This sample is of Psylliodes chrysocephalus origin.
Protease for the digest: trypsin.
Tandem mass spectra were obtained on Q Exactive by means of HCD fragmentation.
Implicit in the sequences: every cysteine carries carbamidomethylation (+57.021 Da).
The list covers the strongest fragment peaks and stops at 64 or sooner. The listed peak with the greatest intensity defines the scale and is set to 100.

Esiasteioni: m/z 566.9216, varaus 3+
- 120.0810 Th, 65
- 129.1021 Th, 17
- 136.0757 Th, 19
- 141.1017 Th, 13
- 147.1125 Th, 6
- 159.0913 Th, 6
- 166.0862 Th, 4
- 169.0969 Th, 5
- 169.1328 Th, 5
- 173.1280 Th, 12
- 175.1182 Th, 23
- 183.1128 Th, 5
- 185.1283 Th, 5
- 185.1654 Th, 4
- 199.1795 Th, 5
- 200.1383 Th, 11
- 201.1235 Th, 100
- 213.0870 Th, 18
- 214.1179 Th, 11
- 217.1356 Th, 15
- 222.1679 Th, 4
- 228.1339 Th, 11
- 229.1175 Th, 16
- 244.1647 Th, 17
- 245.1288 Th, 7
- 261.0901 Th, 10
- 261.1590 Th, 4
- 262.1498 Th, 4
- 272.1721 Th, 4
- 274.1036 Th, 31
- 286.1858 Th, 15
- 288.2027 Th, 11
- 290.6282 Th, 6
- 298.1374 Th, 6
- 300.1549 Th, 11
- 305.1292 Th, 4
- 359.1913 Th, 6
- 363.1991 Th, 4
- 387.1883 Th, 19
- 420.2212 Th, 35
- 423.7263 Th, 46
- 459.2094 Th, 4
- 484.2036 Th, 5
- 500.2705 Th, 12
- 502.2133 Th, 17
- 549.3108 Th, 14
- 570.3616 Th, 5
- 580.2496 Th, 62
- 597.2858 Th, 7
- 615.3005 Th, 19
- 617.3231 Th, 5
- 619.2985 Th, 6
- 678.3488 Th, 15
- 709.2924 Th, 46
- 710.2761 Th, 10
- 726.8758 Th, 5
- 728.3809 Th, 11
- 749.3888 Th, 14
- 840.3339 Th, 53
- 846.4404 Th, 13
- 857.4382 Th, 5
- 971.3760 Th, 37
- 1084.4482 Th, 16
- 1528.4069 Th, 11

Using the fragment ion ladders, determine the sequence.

The neutral mass calculated from the precursor m/z 566.9216 and charge 3+ is 1697.743 Da.

In the y series, reading runs from the C-terminus and begins at water plus a proton (19.018):
y1 175.1182: +156.1004 = R
y2 262.1498: +87.0316 = S
y3 363.1991: +101.0493 = T
y4 420.2212: +57.0221 = G
y5 580.2496: +160.0284 = C(+57.02)
y6 709.2924: +129.0428 = E
y7 840.3339: +131.0415 = M
y8 971.3760: +131.0421 = M
y9 1084.4482: +113.0722 = L/I
MH+ - last y ion: 614.30 = an unresolved gap

b ladder from the N-terminus, baseline proton = 1.007:
b2 229.1175: +228.1102 = a gap that could be D + L/I, or E + V, or M + P
b? 502.2133: +273.0958 = a gap that could be C(+57.02) + L/I, or S + W
b? 615.3005: +113.0872 = L/I
b? 728.3809: +113.0804 = L/I

Putting the steps together: [228.1102][273.0958]LLMMECGTSR. This is not a full sequence. L stands for leucine or isoleucine, which have the same mass.

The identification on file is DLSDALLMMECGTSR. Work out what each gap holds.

228.1102 = DL (calculated 228.111)
273.0958 = SDA (calculated 273.096)
The peptide's calculated mass is 1697.742 Da.

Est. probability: 0.99
Peak identities: 175.12 y1 +R; 262.15 y2 +S; 363.20 y3 +T; 420.22 y4 +G; 580.25 y5 +C; 290.63 y5^2; 709.29 y6 +E; 840.33 y7 +M; 971.38 y8 +M; 1084.45 y9 +L; 229.12 b2 +DL; 502.21 b5 +SDA; 615.30 b6 +L; 728.38 b7 +L; 298.14 b3-18; 484.20 b5-18; 597.29 b6-18; 201.12 a2; 185.13 internal-AL; 261.09 internal-ME; 274.10 internal-SDA; 300.15 internal-DAL; 387.19 internal-LSDA